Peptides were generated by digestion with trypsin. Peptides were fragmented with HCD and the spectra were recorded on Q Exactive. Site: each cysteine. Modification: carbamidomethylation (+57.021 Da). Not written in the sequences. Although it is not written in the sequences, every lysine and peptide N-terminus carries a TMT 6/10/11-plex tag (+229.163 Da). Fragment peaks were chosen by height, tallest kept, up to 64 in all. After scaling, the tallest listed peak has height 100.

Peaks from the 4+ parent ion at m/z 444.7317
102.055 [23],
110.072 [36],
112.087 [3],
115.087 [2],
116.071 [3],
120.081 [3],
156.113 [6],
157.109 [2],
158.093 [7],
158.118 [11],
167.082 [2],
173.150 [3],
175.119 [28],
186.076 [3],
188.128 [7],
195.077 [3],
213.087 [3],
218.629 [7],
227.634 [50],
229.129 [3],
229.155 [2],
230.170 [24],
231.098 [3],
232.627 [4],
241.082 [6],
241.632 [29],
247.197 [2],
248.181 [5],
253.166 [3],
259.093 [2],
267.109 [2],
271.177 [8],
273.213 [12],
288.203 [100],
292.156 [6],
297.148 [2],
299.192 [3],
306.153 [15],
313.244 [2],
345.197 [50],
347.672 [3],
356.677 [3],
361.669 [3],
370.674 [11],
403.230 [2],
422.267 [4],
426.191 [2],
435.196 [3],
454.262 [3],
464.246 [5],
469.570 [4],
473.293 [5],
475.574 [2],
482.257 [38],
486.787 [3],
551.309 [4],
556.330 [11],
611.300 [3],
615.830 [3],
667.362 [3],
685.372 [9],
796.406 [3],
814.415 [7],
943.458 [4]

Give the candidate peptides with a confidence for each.
N(deam)HEEEM(ox)KDLR [99%]

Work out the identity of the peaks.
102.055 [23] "immonium E",
110.072 [36] "immonium H",
112.087 [3] "immonium R-NH3",
115.087 [2] "unassigned",
116.071 [3] "unassigned",
120.081 [3] "unassigned",
156.113 [6] "unassigned",
157.109 [2] "y1-H2O",
158.093 [7] "y1-NH3",
158.118 [11] "unassigned",
167.082 [2] "unassigned",
173.150 [3] "unassigned",
175.119 [28] "y1",
186.076 [3] "unassigned",
188.128 [7] "unassigned",
195.077 [3] "unassigned",
213.087 [3] "unassigned",
218.629 [7] "unassigned",
227.634 [50] "unassigned",
229.129 [3] "unassigned",
229.155 [2] "unassigned",
230.170 [24] "cleaved tag",
231.098 [3] "internal EE-CO",
232.627 [4] "b2-H2O++",
241.082 [6] "internal EE-H2O",
241.632 [29] "b2++",
247.197 [2] "unassigned",
248.181 [5] "unassigned",
253.166 [3] "unassigned",
259.093 [2] "internal EE",
267.109 [2] "internal HE",
271.177 [8] "y2-NH3",
273.213 [12] "unassigned",
288.203 [100] "y2",
292.156 [6] "y7++++",
297.148 [2] "b3-H2O++",
299.192 [3] "unassigned",
306.153 [15] "b3++",
313.244 [2] "unassigned",
345.197 [50] "b1",
347.672 [3] "unassigned",
356.677 [3] "unassigned",
361.669 [3] "b4-H2O++",
370.674 [11] "b4++",
403.230 [2] "y3",
422.267 [4] "y5-CH4SO++",
426.191 [2] "b5-H2O++",
435.196 [3] "b5++",
454.262 [3] "y5++",
464.246 [5] "b2-H2O",
469.570 [4] "unassigned",
473.293 [5] "internal KD",
475.574 [2] "unassigned",
482.257 [38] "b2",
486.787 [3] "unassigned",
551.309 [4] "unassigned",
556.330 [11] "unassigned",
611.300 [3] "b3",
615.830 [3] "unassigned",
667.362 [3] "unassigned",
685.372 [9] "unassigned",
796.406 [3] "unassigned",
814.415 [7] "unassigned",
943.458 [4] "unassigned"